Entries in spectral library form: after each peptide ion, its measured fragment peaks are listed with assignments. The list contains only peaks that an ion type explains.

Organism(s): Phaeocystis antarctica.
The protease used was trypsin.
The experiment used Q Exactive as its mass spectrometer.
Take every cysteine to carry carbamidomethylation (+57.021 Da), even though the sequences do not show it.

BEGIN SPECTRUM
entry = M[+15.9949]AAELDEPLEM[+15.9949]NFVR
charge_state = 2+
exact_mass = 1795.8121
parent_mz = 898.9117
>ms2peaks
peak_mz:155.081 y:23 ann:b2-CH4SO / peak_mz:175.119 y:33 ann:y1 / peak_mz:191.085 y:41 ann:a2 / peak_mz:219.080 y:100 ann:b2 / peak_mz:226.118 y:26 ann:b3-CH4SO / peak_mz:262.119 y:14 ann:a3 / peak_mz:290.116 y:64 ann:b3 / peak_mz:314.172 y:9 ann:int AEL / peak_mz:355.160 y:18 ann:b4-CH4SO / peak_mz:419.158 y:35 ann:b4
peak_mz:618.334 y:8 ann:y5-CH4SO / peak_mz:682.326 y:8 ann:y5 / peak_mz:957.515 y:76 ann:y8-CH4SO / peak_mz:1021.511 y:93 ann:y8 / peak_mz:1086.554 y:40 ann:y9-CH4SO / peak_mz:1150.552 y:25 ann:y9 / peak_mz:1201.577 y:43 ann:y10-CH4SO / peak_mz:1265.583 y:48 ann:y10 / peak_mz:1378.667 y:23 ann:y11 / peak_mz:1507.700 y:17 ann:y12
peak_mz:1514.749 y:17 ann:y13-CH4SO / peak_mz:1578.754 y:6 ann:y13
END SPECTRUM
Assignment confidence: 99%

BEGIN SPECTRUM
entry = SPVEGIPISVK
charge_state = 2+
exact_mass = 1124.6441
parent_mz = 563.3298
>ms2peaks
peak_mz:84.045 y:8 ann:E-H2O immonium / peak_mz:84.081 y:16 ann:K-NH3 immonium / peak_mz:86.097 y:100 ann:L/I immonium / peak_mz:102.055 y:5 ann:E immonium / peak_mz:129.103 y:19 ann:y1-H2O / peak_mz:130.087 y:12 ann:y1-NH3 / peak_mz:147.113 y:14 ann:y1 / peak_mz:157.097 y:14 ann:a2 / peak_mz:185.092 y:14 ann:b2 / peak_mz:266.151 y:3 ann:b3-H2O
peak_mz:284.161 y:4 ann:b3 / peak_mz:298.175 y:3 ann:int PIS / peak_mz:333.213 y:4 ann:y3 / peak_mz:397.210 y:3 ann:int EGIP / peak_mz:519.811 y:3 ann:y10²⁺ / peak_mz:543.350 y:11 ann:y5 / peak_mz:583.315 y:3 ann:b6 / peak_mz:713.456 y:5 ann:y7 / peak_mz:842.501 y:8 ann:y8 / peak_mz:941.563 y:5 ann:y9
END SPECTRUM
Assignment confidence: 99%

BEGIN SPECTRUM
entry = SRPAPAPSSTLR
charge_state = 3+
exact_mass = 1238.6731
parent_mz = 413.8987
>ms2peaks
peak_mz:86.097 y:64 ann:L/I immonium / peak_mz:112.087 y:15 ann:R-NH3 immonium / peak_mz:141.102 y:15 ann:int PA-CO / peak_mz:157.097 y:12 ann:int PS-CO / peak_mz:158.092 y:15 ann:y1-NH3 / peak_mz:167.081 y:4 ann:int PS-H2O / peak_mz:169.097 y:11 ann:int PA / peak_mz:175.119 y:55 ann:y1 / peak_mz:185.092 y:7 ann:int PS / peak_mz:227.113 y:14 ann:b2-NH3
peak_mz:244.140 y:5 ann:b2 / peak_mz:255.145 y:34 ann:b5²⁺ / peak_mz:271.177 y:4 ann:y2-NH3 / peak_mz:330.688 y:18 ann:y6²⁺ / peak_mz:337.187 y:4 ann:int PAPA / peak_mz:384.236 y:5 ann:a4 / peak_mz:412.230 y:100 ann:b4 / peak_mz:476.283 y:20 ann:y4 / peak_mz:552.326 y:41 ann:a6 / peak_mz:563.316 y:56 ann:y5
peak_mz:580.322 y:39 ann:b6 / peak_mz:642.354 y:13 ann:y6-H2O / peak_mz:660.364 y:44 ann:y6
END SPECTRUM
Assignment confidence: 99%

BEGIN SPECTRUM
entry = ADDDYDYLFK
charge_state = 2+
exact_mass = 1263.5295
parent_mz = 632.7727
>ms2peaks
peak_mz:88.040 y:16 ann:D immonium / peak_mz:120.081 y:76 ann:F immonium / peak_mz:129.102 y:72 ann:y1-H2O / peak_mz:130.086 y:40 ann:y1-NH3 / peak_mz:136.076 y:100 ann:Y immonium / peak_mz:147.113 y:69 ann:y1 / peak_mz:159.076 y:77 ann:a2 / peak_mz:187.071 y:72 ann:b2 / peak_mz:294.181 y:68 ann:y2 / peak_mz:302.098 y:11 ann:b3
peak_mz:346.088 y:10 ann:int DDD / peak_mz:394.124 y:16 ann:int DDY / peak_mz:407.265 y:18 ann:y3 / peak_mz:509.150 y:17 ann:int DDDY / peak_mz:570.328 y:17 ann:y4 / peak_mz:685.353 y:22 ann:y5 / peak_mz:848.417 y:18 ann:y6 / peak_mz:963.442 y:12 ann:y7 / peak_mz:1078.465 y:14 ann:y8
END SPECTRUM
Assignment confidence: 99%